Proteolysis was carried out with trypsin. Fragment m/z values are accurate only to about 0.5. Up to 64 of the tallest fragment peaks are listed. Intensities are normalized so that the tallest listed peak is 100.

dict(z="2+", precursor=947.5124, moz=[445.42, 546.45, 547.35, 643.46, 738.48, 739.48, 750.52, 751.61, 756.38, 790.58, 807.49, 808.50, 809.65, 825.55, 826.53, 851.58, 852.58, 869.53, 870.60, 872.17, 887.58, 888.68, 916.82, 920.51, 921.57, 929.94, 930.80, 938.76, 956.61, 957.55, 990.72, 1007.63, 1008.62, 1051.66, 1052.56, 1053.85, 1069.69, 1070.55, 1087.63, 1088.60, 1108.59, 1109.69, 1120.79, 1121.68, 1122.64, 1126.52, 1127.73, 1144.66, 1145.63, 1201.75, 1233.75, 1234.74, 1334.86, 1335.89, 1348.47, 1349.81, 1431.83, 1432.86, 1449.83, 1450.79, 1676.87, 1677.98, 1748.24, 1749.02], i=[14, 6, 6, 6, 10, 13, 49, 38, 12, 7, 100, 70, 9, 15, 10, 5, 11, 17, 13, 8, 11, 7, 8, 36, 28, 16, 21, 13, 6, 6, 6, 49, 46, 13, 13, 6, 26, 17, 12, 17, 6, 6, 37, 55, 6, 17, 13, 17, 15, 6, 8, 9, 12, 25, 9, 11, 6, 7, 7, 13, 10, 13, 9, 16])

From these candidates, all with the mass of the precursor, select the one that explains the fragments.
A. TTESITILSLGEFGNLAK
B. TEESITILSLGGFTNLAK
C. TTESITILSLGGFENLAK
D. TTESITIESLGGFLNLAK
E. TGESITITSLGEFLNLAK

B, TEESITILSLGGFTNLAK. How many b and y ions does each candidate match? 5 for A, 17 for B, 5 for C, 5 for D and 5 for E.

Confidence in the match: confident
Identified fragments: 445.42 is y4 | 546.45 is y5 | 643.46 is b6-H2O | 750.52 is y7 | 756.38 is b7-H2O | 790.58 is y8-NH3 | 807.49 is y8 | 869.53 is b8-H2O | 887.58 is b8 | 888.68 is b8 13C | 920.51 is y9 | 938.76 is p-H2O++ | 956.61 is b9-H2O | 990.72 is y10-NH3 | 1007.63 is y10 | 1069.69 is b10-H2O | 1070.55 is b10-H2O 13C | 1087.63 is b10 | 1120.79 is y11 | 1144.66 is b11 | 1145.63 is b11 13C | 1201.75 is b12 | 1233.75 is y12 | 1334.86 is y13 | 1431.83 is b14-H2O | 1432.86 is b14-NH3 | 1449.83 is b14 | 1676.87 is b16 | 1677.98 is b16 13C